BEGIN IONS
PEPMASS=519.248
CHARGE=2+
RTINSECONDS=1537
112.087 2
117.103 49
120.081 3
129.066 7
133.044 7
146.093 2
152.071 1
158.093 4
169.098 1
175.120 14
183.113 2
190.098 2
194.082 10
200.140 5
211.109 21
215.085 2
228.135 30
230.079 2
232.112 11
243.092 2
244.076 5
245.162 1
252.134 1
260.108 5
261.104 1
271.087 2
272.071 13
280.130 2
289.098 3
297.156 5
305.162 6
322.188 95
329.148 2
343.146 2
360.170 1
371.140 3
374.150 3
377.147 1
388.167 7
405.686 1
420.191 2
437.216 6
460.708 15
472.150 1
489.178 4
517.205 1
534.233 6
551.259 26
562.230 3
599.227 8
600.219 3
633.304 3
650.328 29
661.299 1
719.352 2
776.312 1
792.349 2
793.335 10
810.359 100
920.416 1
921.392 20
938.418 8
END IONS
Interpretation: VQC(cam)VNDFR
ID confidence: firm, 99%
Elemental formula: C43H68N14O14S
Calculated mass: 1036.4760 Da
Cleavages seen: 7 of 7
Source protein: Triacylglycerol hydrolase DDHD2 (DDHD2, O94830)
Protein positions: 235-242
Residues whose order the peaks leave open: none
Explained peaks: imm R-NH3 at 112.09 | imm F at 120.08 | imm C(cam) at 133.04 | y1-NH3 at 158.09 | y1 at 175.12 | a2 at 200.14 | b2-NH3 at 211.11 | b2 at 228.14 | int. ND at 230.08 | int. C(cam)V-CO at 232.11 | int. C(cam)V at 260.11 | int. QC(cam)-CO at 261.10 | int. QC(cam) at 289.10 | y2-NH3 at 305.16 | y2 at 322.19 | int. VND at 329.15 | a3 at 360.17 | b3-NH3 at 371.14 | int. C(cam)VN at 374.15 | int. NDF at 377.15 | b3 at 388.17 | y6++ at 405.69 | y3-NH3 at 420.19 | y3 at 437.22 | y7-H2O++ at 460.71 | int. C(cam)VND at 489.18 | y4-NH3 at 534.23 | y4 at 551.26 | y5-NH3 at 633.30 | y5 at 650.33 | y6-H2O at 792.35 | y6-NH3 at 793.34 | y6 at 810.36 | y7-H2O at 920.42 | y7-NH3 at 921.39 | y7 at 938.42

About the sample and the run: Sample species: Homo sapiens. Recorded for this sample: strain: 293T; material: cell lysate; genotype: FLAG-DDHD2 overexpression; treatment: oleic acid; extract: anti-FLAG immunoprecipitation. The enzyme used for digestion was trypsin. Fragment spectra were generated by HCD and measured on Orbitrap Fusion Lumos.